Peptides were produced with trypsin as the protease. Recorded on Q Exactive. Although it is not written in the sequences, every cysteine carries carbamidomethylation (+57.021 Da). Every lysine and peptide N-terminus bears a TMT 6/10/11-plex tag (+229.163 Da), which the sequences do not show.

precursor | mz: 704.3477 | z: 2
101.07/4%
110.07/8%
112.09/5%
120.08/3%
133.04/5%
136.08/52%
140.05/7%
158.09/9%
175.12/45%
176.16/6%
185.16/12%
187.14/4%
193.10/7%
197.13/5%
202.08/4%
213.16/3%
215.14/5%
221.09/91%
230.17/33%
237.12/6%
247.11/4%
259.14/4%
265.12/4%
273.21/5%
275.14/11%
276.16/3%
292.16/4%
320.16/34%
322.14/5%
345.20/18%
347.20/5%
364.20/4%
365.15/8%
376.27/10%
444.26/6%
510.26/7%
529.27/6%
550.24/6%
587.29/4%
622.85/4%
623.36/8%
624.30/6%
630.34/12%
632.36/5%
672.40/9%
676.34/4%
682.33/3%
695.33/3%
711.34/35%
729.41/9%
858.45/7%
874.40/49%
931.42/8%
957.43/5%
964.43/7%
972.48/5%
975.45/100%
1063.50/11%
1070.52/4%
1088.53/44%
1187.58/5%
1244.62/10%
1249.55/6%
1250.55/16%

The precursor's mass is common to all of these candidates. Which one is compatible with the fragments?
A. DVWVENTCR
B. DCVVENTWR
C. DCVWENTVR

Candidate A. Matched b and y ions by option: 10 for A, 3 for B and 3 for C.

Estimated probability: 0.95
Fragment ions:
mz,ion
112.09,imm. R-NH3
133.04,imm. C(cam)
158.09,y1-NH3
175.12,y1
230.17,tag ion
345.20,b1
444.26,b2
550.24,y4
630.34,b3
695.33,p-H2O(2+)
729.41,b4
858.45,b5
964.43,y7
972.48,b6
1063.50,y8